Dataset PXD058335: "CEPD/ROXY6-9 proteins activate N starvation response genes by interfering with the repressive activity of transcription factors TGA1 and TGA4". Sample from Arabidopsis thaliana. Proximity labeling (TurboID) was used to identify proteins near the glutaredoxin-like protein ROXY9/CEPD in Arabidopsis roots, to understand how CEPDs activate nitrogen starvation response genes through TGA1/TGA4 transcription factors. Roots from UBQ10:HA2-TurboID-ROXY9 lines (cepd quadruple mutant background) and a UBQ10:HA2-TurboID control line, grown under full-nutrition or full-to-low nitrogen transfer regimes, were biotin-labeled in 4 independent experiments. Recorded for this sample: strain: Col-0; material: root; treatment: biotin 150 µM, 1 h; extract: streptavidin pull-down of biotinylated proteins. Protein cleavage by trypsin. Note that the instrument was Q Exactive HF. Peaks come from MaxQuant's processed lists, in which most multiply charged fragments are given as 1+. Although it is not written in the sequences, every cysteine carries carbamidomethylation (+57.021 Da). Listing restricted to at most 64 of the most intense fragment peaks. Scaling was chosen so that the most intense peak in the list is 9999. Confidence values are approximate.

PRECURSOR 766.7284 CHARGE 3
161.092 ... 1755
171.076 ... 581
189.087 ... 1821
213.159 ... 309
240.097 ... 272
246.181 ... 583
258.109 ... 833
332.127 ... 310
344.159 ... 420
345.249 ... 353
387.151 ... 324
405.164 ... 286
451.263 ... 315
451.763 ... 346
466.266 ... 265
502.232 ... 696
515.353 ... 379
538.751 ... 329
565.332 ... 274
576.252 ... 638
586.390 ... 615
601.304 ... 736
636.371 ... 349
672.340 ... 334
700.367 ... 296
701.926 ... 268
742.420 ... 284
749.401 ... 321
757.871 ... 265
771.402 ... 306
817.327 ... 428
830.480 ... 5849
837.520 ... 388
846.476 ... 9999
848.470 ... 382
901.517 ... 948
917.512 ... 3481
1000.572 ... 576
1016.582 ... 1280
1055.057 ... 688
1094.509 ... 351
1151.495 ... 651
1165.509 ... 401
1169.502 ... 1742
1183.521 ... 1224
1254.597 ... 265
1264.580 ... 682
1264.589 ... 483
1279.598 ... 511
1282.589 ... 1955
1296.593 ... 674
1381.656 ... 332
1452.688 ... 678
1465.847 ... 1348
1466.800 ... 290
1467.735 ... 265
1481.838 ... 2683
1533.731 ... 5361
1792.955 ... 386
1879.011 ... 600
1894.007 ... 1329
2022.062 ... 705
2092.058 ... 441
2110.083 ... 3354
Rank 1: TSSETSSHPPGTIVAP[Oxidation]M[Oxidation]AGLVVK [90%]
Error: +2.6 ppm | Intensity explained: 62% | Bonds covered: 12 of 22 | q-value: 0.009
Matched peaks:
161.092 ... 1755 [a2+]
171.076 ... 581 [b2-H2O+]
189.087 ... 1821 [b2+]
213.159 ... 309 [int IV]
240.097 ... 272 [?]
246.181 ... 583 [y2+]
258.109 ... 833 [b3-H2O+]
332.127 ... 310 [int AP[Oxidation]M[Oxidation]]
344.159 ... 420 [?]
345.249 ... 353 [y3+]
387.151 ... 324 [b4-H2O+]
405.164 ... 286 [b4+]
451.263 ... 315 [?]
451.763 ... 346 [?]
466.266 ... 265 [int PPGTI]
502.232 ... 696 [int P[Oxidation]M[Oxidation]AGL]
515.353 ... 379 [y5+]
538.751 ... 329 [?]
565.332 ... 274 [y11++]
576.252 ... 638 [b12-H2O++]
586.390 ... 615 [y6+]
601.304 ... 736 [int P[Oxidation]M[Oxidation]AGLV]
636.371 ... 349 [?]
672.340 ... 334 [?]
700.367 ... 296 [?]
701.926 ... 268 [?]
742.420 ... 284 [?]
749.401 ... 321 [?]
757.871 ... 265 [?]
771.402 ... 306 [?]
817.327 ... 428 [b8+]
830.480 ... 5849 [?]
837.520 ... 388 [?]
846.476 ... 9999 [y8+]
848.470 ... 382 [?]
901.517 ... 948 [?]
917.512 ... 3481 [y9+]
1000.572 ... 576 [?]
1016.582 ... 1280 [y10+]
1055.057 ... 688 [?]
1094.509 ... 351 [?]
1151.495 ... 651 [b12-H2O+]
1165.509 ... 401 [?]
1169.502 ... 1742 [b12+]
1183.521 ... 1224 [?]
1254.597 ... 265 [a13+]
1264.580 ... 682 [b13-H2O+]
1264.589 ... 483 [?]
1279.598 ... 511 [?]
1282.589 ... 1955 [b13+]
1296.593 ... 674 [?]
1381.656 ... 332 [b14+]
1452.688 ... 678 [b15+]
1465.847 ... 1348 [?]
1466.800 ... 290 [?]
1467.735 ... 265 [?]
1481.838 ... 2683 [y15+]
1533.731 ... 5361 [?]
1792.955 ... 386 [y18+]
1879.011 ... 600 [?]
1894.007 ... 1329 [y19+]
2022.062 ... 705 [?]
2092.058 ... 441 [y21-H2O+]
2110.083 ... 3354 [y21+]